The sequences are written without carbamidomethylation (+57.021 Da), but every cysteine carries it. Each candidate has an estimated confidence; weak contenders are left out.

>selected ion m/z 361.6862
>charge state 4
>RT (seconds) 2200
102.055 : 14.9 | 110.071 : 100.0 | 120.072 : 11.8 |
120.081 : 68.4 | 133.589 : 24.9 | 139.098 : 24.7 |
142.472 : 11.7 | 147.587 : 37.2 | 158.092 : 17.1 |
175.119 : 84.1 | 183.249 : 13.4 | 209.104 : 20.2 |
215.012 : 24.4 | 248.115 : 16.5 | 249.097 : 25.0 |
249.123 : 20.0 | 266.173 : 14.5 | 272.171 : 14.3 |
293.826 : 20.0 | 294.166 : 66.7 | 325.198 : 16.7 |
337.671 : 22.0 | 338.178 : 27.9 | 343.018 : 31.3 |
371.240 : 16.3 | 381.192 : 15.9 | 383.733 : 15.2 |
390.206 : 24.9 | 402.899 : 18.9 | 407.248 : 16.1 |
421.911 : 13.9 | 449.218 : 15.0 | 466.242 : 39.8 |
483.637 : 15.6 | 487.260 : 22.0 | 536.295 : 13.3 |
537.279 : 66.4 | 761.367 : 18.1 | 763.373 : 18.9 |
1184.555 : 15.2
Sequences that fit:
1) RHLEFSHAQYR: 99%
PTMs: none | Monoisotopic mass: 1442.7167 Da | Intensity explained: 61% | Bonds covered: 9 of 10 | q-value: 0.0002 | Measured neutral mass: 1442.716 Da | Residues whose order the peaks leave open: R1-H2
Peak annotations:
- immonium H, 110.07
- y1, 175.12
- immonium F, 120.08
- b2, 294.17
- y4, 537.28
- y3, 466.24
- b2^2+, 147.59
- y2, 338.18
- y5^2+, 337.67
- int(HA), 209.10
- y6, 761.37
- y1-17, 158.09
- b3, 407.25
- y6^2+, 381.19
- y3-17, 449.22
- immonium E, 102.06
- a2, 266.17
- b4, 536.30

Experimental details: Species of origin: Sus scrofa domesticus. Digestion of the proteins employed trypsin. Fragment spectra were generated by HCD and measured on Q Exactive HF.